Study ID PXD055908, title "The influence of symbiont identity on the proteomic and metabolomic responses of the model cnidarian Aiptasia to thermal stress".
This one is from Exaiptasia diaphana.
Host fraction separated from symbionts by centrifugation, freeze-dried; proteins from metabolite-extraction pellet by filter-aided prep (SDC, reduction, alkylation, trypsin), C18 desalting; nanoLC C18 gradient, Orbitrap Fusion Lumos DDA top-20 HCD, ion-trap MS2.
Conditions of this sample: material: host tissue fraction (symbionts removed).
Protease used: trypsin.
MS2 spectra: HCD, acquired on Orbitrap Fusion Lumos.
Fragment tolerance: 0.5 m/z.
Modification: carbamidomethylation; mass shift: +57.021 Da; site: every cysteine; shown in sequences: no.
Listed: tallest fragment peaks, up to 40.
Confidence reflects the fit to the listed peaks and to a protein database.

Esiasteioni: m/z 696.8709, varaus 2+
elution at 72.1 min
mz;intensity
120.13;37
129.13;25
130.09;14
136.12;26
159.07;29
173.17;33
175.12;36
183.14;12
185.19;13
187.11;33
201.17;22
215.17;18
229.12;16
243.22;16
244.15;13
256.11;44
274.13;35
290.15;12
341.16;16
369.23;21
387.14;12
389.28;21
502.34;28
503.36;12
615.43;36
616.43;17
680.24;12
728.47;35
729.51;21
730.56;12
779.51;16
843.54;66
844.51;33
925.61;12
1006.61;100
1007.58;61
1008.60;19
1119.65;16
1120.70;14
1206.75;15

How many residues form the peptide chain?
Peptide length = 12 residues.

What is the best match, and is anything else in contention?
{"DASLYDILLVDR": 0.99}

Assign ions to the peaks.
175.12 y1
290.15 y2
389.28 y3
502.34 y4
615.43 y5
728.47 y6
843.54 y7
1006.61 y8
1119.65 y9
1206.75 y10
187.11 b2
274.13 b3
387.14 b4
256.11 b3-H2O
369.23 b4-H2O
159.07 a2
136.12 imm(Y)
503.36 y4 M+1
616.43 y5 M+1
729.51 y6 M+1
844.51 y7 M+1
1007.58 y8 M+1
1120.70 y9 M+1